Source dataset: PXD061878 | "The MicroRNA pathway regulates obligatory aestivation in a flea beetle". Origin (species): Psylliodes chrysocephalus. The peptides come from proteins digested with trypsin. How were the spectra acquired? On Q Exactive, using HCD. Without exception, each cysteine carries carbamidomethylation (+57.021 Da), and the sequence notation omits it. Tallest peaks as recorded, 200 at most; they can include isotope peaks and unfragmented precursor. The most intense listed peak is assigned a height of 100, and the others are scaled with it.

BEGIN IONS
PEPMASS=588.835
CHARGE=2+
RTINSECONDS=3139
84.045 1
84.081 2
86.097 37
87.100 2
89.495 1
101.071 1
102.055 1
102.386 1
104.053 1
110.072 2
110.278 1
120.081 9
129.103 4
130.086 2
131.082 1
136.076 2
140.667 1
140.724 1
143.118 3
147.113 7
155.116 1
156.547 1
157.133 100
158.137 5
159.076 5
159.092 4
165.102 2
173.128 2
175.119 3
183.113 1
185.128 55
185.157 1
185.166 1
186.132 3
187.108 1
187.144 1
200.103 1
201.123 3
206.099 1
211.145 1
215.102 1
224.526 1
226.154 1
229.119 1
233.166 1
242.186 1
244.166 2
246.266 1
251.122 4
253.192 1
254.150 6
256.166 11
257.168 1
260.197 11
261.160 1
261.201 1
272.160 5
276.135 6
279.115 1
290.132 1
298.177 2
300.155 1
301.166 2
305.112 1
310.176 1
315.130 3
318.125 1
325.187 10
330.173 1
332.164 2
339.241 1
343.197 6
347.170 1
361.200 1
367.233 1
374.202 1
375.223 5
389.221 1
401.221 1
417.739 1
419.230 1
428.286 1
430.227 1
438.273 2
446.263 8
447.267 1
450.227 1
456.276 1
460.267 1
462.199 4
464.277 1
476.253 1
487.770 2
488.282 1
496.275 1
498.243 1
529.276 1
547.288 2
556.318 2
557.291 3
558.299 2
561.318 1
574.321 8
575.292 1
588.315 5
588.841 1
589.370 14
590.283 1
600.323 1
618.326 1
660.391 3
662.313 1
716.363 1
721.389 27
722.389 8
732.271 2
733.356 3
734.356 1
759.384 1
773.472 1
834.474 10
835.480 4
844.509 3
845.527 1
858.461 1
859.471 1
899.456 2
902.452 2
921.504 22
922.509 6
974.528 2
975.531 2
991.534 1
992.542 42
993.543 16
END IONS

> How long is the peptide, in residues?
Residues: 11.

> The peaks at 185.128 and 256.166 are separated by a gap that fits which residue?
Peak-to-peak difference 71.038; matches alanine (A), residue mass 71.037.

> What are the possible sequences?
AIASLFQADLK (prob. 0.99)

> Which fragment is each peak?
* 157.133 = a2
* 185.128 = b2
* 992.542 = y9
* 86.097 = imm(L/I)
* 721.389 = y6
* 921.504 = y8
* 993.543 = y9 iso1
* 260.197 = y2
* 256.166 = b3
* 834.474 = y7
* 325.187 = b4-H2O
* 120.081 = imm(F)
* 574.321 = y5
* 446.263 = y4
* 722.389 = y6 iso1
* 147.113 = y1
* 254.150 = IAS-H2O internal
* 922.509 = y8 iso1
* 343.197 = b4
* 276.135 = FQ internal
* 158.137 = a2 iso1
* 375.223 = y3
* 159.076 = AS internal
* 272.160 = IAS internal
* 129.103 = y1-H2O
* 462.199 = FQAD internal
* 835.480 = y7 iso1
* 186.132 = b2 iso1
* 315.130 = QAD internal
* 557.291 = y5-NH3
* 201.123 = SL internal
* 173.128 = SL-CO internal
* 130.086 = y1-NH3
* 84.081 = imm(K-NH3)
* 974.528 = y9-H2O
* 487.770 = y9-H2O 2+
* 558.299 = y5-NH3 iso1
* 975.531 = y9-H2O iso1
* 438.273 = b5-H2O
* 899.456 = b9-H2O
* 87.100 = imm(L/I) iso1
* 233.166 = LF-CO internal
* 419.230 = ASLF internal
* 300.155 = ADL internal
* 447.267 = y4 iso1
* 417.739 = y7 2+
* 101.071 = imm(Q)
* 84.045 = imm(Q-NH3)
* 389.221 = LFQ internal
* 229.119 = DL internal
* 361.200 = y6 2+
* 131.082 = AS-CO internal
* 476.253 = SLFQ internal
* 242.186 = y2-H2O
* 261.201 = y2 iso1
* 347.170 = FQA internal
* 183.113 = SL-H2O internal
* 257.168 = b3 iso1
* 200.103 = QA internal
* 261.160 = LF internal

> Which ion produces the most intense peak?
The ion a2 accounts for m/z 157.133: the first 2 residues (AI), charge 1+, minus CO.

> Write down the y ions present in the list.
y1, y2, y3, y4, y5, y6, y7, y8 and y9.

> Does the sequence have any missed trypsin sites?
None.